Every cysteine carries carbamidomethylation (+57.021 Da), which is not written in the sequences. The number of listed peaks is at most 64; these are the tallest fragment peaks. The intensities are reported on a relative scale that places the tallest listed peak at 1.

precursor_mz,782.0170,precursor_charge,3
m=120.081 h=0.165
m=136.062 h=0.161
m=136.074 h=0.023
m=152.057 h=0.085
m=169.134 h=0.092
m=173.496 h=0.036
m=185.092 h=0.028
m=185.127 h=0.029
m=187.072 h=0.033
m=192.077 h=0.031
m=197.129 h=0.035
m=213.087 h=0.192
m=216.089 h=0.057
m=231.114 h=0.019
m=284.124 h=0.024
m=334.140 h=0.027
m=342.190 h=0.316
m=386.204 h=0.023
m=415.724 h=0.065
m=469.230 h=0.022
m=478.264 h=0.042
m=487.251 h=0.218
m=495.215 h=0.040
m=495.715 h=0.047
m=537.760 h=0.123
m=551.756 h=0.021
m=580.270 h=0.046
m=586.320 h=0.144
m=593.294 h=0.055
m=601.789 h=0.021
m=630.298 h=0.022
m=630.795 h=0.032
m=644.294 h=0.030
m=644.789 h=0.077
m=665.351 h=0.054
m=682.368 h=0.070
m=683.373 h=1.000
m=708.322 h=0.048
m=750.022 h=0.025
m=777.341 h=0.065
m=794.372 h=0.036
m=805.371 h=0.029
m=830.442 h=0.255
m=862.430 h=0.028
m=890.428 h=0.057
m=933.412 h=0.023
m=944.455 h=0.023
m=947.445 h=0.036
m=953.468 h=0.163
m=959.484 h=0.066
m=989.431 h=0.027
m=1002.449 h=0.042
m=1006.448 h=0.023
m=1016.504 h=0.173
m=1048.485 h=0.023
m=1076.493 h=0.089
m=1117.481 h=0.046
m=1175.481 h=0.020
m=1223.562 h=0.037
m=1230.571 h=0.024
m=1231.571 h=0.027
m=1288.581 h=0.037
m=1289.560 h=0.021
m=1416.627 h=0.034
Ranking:
* GAPDPR[Label:13C(6)15N(4)]VDDDS[Phospho]LGEFPVTNSR[Label:13C(6)15N(4)] (0.99)
PTMs: a heavy SILAC label on R6, phosphorylation on S11 and a heavy SILAC label on R21 | Molecular formula: C82[13C]12H147N20[15N]8O39P | Theoretical neutral mass: 2343.0283 Da | Precursor error: +0.4 ppm | Share of listed intensity explained: 68% | Cleavages seen: 9 of 20 | Source protein: Zinc finger protein ubi-d4 (DPF2, Q92785) | Residues: 132-152
Peak assignments:
683.373  y6
342.190  y6^2
830.442  y7
487.251  y4
213.087  int. PD
1016.504  y9
120.081  F immonium
953.468  y17-98^2
586.320  y5
169.134  int. PV-28
959.484  y8
415.724  y7^2
593.294  int. PR[Label:13C(6)15N(4)]VDD
708.322  int. PR[Label:13C(6)15N(4)]VDDD
1117.481  b11-98
1002.449  y17^2
478.264  int. DPR[Label:13C(6)15N(4)]V
197.129  int. PV
1416.627  b14-98
187.072  int. GE
644.294  b13-98^2
185.127  y1
185.092  y3-17^2
334.140  int. GEF
1231.571  b12-98 iso1
1230.571  b12-98
284.124  int. APD
386.204  y3

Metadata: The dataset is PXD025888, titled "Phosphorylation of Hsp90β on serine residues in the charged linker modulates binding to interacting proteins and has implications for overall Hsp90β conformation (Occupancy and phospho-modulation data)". The sample was sourced from Homo sapiens. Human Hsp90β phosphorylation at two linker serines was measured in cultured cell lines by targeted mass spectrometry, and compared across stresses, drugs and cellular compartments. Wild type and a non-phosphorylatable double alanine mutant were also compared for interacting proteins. Instrument: Orbitrap Fusion.